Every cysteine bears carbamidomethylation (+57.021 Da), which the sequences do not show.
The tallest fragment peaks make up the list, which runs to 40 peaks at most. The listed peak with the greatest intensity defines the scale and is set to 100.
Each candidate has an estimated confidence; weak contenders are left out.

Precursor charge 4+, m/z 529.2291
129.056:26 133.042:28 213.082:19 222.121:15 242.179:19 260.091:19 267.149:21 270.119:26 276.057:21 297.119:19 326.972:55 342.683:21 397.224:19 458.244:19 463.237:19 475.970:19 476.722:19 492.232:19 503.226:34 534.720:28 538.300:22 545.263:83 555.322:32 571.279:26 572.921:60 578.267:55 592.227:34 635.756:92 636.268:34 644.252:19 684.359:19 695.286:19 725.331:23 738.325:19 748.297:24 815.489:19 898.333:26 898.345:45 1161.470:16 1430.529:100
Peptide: LKQNAECSDGLCCDKCR (99%)
Mods: only the fixed ones | Theoretical neutral mass: 2112.8809 Da | Precursor mass error: +3.0 ppm | Bond coverage: 8 of 16 | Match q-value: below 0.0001
Assignments: 463.237 -> y3 +KCR, 578.267 -> y4 +D, 898.333 -> y6 +CC, 534.720 -> y8^2 +GL, 592.227 -> y9^2 +D, 635.756 -> y10^2 +S, 1430.529 -> y11 +C, 555.322 -> b5, 684.359 -> b6 +E, 342.683 -> b6^2, 538.300 -> b5-NH3, 133.042 -> imm(C(cam))

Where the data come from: Species sampled: Sus scrofa domesticus. Conditions of this sample: material: spermatozoa. Protease: trypsin. Which instrument? TripleTOF 5600.